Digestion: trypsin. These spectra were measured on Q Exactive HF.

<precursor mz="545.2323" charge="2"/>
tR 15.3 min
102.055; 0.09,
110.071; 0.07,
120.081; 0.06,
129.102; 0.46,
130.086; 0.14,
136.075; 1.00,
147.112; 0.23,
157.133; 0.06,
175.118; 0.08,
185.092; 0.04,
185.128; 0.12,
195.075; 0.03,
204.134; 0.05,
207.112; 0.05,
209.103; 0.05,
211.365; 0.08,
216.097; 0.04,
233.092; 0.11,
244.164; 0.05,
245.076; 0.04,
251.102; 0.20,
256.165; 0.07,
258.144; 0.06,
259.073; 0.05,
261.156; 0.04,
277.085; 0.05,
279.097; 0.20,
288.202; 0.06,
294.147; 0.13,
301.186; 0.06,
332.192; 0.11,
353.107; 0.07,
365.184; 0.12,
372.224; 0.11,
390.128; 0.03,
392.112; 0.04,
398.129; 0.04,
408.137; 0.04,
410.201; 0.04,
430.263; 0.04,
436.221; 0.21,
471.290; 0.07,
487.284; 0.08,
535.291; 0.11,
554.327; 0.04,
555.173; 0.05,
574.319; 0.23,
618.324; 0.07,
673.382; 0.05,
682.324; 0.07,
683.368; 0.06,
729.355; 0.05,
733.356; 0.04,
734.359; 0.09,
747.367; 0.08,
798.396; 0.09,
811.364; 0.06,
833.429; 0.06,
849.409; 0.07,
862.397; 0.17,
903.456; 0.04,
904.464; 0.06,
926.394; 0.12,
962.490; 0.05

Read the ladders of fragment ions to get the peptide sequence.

For the precursor at m/z 545.2323 in charge state 2+, the neutral mass is 1088.450 Da.

Series: y; read from: C-terminus; start: water plus a proton (19.018):
y1 147.112: +128.094 = K
y2 294.147: +147.035 = M(+15.99)
y3 365.184: +71.037 = A
y4 436.221: +71.037 = A
y5 535.291: +99.070 = V
y6 682.324: +147.033 = M(+15.99)
y7 811.364: +129.040 = E
y8 926.394: +115.030 = D
Spacing between the final y ion and MH+: 163.06 = Y

b ladder, read from the N-terminal end, beginning with a proton (1.007):
b2 279.097: +278.090 = possibly D + Y, or F + M, or M + M(+15.99) (order not shown)
b3 408.137: +129.040 = E
b4 555.173: +147.036 = M(+15.99)

The peptide in the match is YDEM[Oxidation]VAAM[Oxidation]K, at 1088.452 Da by calculation.

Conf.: firm
Identified fragments: 136.075 imm. Y, 129.102 y1-H2O, 147.112 y1, 436.221 y4, 251.102 a2, 279.097 b2, 862.397 y8-CH4SO, 130.086 y1-NH3, 294.147 y2, 365.184 y3, 926.394 y8, 535.291 y5, 372.224 y4-CH4SO, 102.055 imm. E, 747.367 y7-CH4SO, 471.290 y5-CH4SO, 682.324 y6, 618.324 y6-CH4SO, 811.364 y7, 301.186 y3-CH4SO, 259.073 internal-EM[Oxidation]-H2O, 555.173 b4, 277.085 internal-EM[Oxidation], 392.112 internal-DEM[Oxidation], 408.137 b3, 245.076 internal-DE, 390.128 b3-H2O